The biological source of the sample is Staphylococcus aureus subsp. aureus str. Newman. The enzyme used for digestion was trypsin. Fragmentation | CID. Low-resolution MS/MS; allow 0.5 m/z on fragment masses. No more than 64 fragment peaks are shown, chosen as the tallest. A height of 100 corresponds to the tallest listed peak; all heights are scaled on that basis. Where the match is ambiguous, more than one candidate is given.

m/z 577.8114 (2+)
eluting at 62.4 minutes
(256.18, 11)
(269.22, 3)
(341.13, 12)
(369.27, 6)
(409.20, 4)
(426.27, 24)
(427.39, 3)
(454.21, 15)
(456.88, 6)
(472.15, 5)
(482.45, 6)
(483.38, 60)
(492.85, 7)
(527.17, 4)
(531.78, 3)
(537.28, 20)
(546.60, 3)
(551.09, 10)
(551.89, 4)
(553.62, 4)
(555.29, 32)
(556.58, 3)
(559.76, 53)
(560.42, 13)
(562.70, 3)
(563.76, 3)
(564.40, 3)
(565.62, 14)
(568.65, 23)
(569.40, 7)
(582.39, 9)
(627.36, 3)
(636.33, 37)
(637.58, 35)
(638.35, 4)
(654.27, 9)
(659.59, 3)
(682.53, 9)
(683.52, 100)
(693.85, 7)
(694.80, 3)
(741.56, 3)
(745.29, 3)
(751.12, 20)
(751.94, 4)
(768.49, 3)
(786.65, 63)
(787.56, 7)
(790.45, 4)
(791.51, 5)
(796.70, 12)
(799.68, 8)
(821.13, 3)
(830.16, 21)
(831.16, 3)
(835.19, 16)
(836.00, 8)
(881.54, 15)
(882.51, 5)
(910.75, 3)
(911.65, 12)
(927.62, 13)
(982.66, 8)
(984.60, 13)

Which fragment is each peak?
256.18 y2 +TK[Label:13C(6)15N(2)] | 369.27 y3 +I | 483.38 y4 +N | 582.39 y5 +V | 683.52 y6 +T | 796.70 y7 +L | 911.65 y8 +D | 472.15 b4 | 786.65 b7 +TVN | 564.40 y5-H2O | 341.13 b3-H2O | 454.21 b4-H2O | 555.29 b5-H2O | 654.27 b6-H2O | 768.49 b7-H2O | 881.54 b8-H2O | 982.66 b9-H2O | 787.56 b7 isotope

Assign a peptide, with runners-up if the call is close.
ENDLTVNITK[Label:13C(6)15N(2)]
Confidence: 99%

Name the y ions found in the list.
y2, y3, y4, y5, y6, y7 and y8.

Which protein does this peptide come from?
Large ribosomal subunit assembly factor BipA (bipA, A0A0H3KC48), residues 533 to 542.

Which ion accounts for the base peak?
Assignment for m/z 683.52: y6, i.e. the last 6 residues (TVNITK), charge 1+.